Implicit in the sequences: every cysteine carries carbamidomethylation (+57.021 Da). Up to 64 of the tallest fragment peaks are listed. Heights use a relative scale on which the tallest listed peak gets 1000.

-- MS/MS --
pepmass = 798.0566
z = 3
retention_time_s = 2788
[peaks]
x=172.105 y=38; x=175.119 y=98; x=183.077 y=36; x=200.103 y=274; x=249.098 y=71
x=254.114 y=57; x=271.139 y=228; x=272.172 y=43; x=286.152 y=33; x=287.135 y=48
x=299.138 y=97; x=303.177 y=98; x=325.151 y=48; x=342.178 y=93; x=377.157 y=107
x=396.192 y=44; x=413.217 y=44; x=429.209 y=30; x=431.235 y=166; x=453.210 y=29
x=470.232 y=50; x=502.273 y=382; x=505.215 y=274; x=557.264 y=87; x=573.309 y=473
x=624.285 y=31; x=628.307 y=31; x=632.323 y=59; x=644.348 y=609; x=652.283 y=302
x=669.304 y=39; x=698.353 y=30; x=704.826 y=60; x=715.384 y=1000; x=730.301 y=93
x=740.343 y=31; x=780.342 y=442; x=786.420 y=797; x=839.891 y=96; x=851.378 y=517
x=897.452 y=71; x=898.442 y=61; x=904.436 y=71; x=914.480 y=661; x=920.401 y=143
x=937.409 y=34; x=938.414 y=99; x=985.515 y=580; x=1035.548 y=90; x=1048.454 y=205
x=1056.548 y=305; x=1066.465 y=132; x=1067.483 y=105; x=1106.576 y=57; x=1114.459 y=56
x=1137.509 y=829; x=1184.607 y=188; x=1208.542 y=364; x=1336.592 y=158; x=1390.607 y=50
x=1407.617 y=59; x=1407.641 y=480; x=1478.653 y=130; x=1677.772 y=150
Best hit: (pyro)-QHQQFQASQAAQAAQAAAAAQQR
Match probability: 0.99
Chemical formula: C99H154N36O34; Error: +2.2 ppm; Backbone bonds with an ion: 21 of 22; Protein match: Signal recognition particle SEC65 subunit (SMACR_07227, A0A8S8ZT22); Taxon: Sordaria macrospora
Peak labels: 175.119 y_1 | 200.103 int. QA | 249.098 b_2 | 271.139 int. QAA | 286.152 y_2-NH3 | 287.135 int. QAS | 303.177 y_2 | 342.178 int. AAQA | 377.157 b_3 | 431.235 y_3 | 502.273 y_4 | 505.215 b_4 | 573.309 y_5 | 624.285 a_5 | 644.348 y_6 | 652.283 b_5 | 698.353 y_7-NH3 | 715.384 y_7 | 780.342 b_6 | 786.420 y_8 | 851.378 b_7 | 897.452 y_9-NH3 | 914.480 y_9 | 920.401 b_8-H2O | 938.414 b_8 | 985.515 y_10 | 1048.454 b_9-H2O | 1056.548 y_11 | 1066.465 b_9 | 1137.509 b_10 | 1184.607 y_12 | 1208.542 b_11 | 1336.592 b_12 | 1390.607 b_13-NH3 | 1407.641 b_13 | 1677.772 b_16

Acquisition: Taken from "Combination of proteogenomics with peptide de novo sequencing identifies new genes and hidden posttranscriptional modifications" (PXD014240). Species sampled: Sordaria macrospora. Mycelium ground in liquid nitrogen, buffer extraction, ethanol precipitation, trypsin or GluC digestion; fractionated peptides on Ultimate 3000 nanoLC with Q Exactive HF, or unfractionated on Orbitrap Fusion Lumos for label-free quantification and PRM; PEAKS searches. Recorded for this sample: strain: R19027 (wild type); genotype: wild type; genome: PRJNA391581; material: mycelium; time: 7 days; medium: BMM liquid medium; method: trypsin digestion, pH 8. The digesting enzyme was trypsin.